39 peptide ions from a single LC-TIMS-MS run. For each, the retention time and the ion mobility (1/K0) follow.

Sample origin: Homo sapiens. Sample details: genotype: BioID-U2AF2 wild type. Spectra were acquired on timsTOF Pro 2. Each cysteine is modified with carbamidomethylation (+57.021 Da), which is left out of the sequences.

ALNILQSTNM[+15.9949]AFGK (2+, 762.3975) RT 69.9 min; 1/K0 = 1.067
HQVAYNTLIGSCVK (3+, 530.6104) RT 51.5 min; 1/K0 = 0.883
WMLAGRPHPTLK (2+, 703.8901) RT 45.8 min; 1/K0 = 1.064
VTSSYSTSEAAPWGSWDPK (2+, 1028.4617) RT 70.1 min; 1/K0 = 1.173
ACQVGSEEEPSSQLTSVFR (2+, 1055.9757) RT 68.2 min; 1/K0 = 1.220
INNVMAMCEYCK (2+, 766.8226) RT 55.5 min; 1/K0 = 1.025
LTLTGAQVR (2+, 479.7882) RT 43.3 min; 1/K0 = 0.860
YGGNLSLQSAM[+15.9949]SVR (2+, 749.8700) RT 53.4 min; 1/K0 = 1.044
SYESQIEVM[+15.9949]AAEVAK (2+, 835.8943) RT 63.2 min; 1/K0 = 1.096
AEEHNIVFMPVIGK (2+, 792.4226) RT 69.9 min; 1/K0 = 1.059
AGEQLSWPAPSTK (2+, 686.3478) RT 57.4 min; 1/K0 = 0.975
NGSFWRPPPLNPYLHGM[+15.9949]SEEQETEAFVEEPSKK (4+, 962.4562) RT 73.8 min; 1/K0 = 1.127
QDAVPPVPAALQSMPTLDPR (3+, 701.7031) RT 86.2 min; 1/K0 = 1.034
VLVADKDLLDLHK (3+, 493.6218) RT 59.3 min; 1/K0 = 0.815
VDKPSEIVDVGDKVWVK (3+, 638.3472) RT 63.0 min; 1/K0 = 0.968
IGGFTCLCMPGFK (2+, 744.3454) RT 81.8 min; 1/K0 = 1.020
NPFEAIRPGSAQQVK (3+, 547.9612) RT 49.5 min; 1/K0 = 0.895
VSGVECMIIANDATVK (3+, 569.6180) RT 67.9 min; 1/K0 = 0.861
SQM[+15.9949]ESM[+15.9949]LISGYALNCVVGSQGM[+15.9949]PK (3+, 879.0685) RT 75.1 min; 1/K0 = 1.116
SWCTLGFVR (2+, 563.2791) RT 69.5 min; 1/K0 = 0.904
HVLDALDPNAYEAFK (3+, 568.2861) RT 74.6 min; 1/K0 = 0.941
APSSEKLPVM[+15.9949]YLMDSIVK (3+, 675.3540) RT 86.3 min; 1/K0 = 0.880
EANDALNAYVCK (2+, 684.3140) RT 51.1 min; 1/K0 = 0.991
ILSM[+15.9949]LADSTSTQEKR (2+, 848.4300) RT 39.6 min; 1/K0 = 1.151
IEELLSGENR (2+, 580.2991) RT 47.7 min; 1/K0 = 0.918
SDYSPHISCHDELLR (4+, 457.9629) RT 48.8 min; 1/K0 = 0.852
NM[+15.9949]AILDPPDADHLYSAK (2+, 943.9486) RT 60.8 min; 1/K0 = 1.184
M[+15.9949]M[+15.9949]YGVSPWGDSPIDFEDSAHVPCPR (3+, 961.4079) RT 80.5 min; 1/K0 = 1.020
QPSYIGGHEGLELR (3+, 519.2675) RT 52.6 min; 1/K0 = 0.891
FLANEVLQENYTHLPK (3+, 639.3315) RT 71.7 min; 1/K0 = 0.941
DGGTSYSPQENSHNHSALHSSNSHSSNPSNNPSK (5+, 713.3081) RT 14.1 min; 1/K0 = 0.924
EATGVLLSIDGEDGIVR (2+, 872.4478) RT 80.2 min; 1/K0 = 1.107
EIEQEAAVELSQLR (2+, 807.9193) RT 72.7 min; 1/K0 = 1.124
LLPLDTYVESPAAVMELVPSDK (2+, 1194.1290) RT 101.7 min; 1/K0 = 1.316
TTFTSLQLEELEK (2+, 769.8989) RT 72.4 min; 1/K0 = 1.055
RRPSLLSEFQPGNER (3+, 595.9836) RT 51.5 min; 1/K0 = 0.856
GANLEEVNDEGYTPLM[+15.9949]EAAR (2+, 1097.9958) RT 64.7 min; 1/K0 = 1.199
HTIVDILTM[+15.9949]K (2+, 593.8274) RT 64.4 min; 1/K0 = 0.904
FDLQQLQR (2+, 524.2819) RT 58.3 min; 1/K0 = 0.891